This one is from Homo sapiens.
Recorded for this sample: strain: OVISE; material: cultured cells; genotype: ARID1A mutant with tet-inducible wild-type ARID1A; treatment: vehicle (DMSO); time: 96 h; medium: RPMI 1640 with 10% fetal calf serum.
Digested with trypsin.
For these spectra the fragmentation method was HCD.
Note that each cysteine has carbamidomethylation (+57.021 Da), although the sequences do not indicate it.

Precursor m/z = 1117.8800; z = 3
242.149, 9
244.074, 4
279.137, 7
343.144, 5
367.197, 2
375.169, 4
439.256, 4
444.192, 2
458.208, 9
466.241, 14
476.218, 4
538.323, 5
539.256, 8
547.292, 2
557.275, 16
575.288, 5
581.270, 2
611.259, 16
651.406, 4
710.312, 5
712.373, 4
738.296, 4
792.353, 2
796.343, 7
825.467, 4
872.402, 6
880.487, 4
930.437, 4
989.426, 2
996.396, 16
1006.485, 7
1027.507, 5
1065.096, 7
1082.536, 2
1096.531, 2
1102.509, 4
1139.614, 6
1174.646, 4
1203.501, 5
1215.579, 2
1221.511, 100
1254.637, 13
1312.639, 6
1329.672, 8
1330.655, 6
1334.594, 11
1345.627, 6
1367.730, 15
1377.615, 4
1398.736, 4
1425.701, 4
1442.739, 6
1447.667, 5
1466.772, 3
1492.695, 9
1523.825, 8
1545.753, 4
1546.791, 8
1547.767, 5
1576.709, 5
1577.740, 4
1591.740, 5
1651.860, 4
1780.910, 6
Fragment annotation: y4 at 466.24; y5 +D at 581.27; y6 +E at 710.31; y10 at 996.40; y12 +PQ at 1221.51; y12^2 at 611.26; y13 +I at 1334.59; y14 +I at 1447.67; y15 +E at 1576.71; b3 +TIC at 375.17; b4 +T at 476.22; b5 +V at 575.29; y12-H2O at 1203.50; b4-H2O at 458.21; b5-H2O at 557.28; b8-H2O at 880.49; a5 at 547.29; internal PLID at 439.26; internal PLIDV at 538.32; internal PLIDVI at 651.41
Proposed sequence: TICTVPLIDVINGNTYEIIPQGGGDEDGYAR via the M+1 peak, probability 0.55; or TICTVPLIDVIN[Deamidated]GNTYEIIPQGGGDEDGYAR, probability 0.25; or TICTVPLIDVINGN[Deamidated]TYEIIPQGGGDEDGYAR, probability 0.05
Species: Homo sapiens